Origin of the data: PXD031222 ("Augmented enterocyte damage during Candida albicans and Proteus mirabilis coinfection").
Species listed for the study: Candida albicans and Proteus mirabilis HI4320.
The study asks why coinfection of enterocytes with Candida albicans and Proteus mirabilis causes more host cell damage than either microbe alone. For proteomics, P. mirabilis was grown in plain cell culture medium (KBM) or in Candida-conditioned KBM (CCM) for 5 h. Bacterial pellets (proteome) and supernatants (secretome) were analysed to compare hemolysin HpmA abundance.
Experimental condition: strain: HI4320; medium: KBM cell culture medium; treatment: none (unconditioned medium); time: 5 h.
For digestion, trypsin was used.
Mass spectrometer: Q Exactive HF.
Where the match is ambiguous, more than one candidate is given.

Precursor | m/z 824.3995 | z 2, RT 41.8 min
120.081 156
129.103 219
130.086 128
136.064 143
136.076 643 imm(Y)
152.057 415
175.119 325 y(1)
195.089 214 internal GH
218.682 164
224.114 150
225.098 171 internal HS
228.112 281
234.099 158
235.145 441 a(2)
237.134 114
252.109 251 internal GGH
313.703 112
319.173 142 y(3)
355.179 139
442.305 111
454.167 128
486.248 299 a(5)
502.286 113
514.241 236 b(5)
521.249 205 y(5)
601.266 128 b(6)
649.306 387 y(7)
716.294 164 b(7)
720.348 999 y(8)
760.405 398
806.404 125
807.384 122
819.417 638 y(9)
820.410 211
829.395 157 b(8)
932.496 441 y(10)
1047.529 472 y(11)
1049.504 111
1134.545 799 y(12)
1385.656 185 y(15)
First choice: YVGGHSDLVAGAAMGSR [99%]
Formula: C69H110N22O23S
Matched intensity: 68%
Backbone bonds with an ion: 10 of 16
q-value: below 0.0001
Protein: Methionine gamma-lyase (PMI1248, B4ETX8)
Residues: 242-258
Taxon: Proteus mirabilis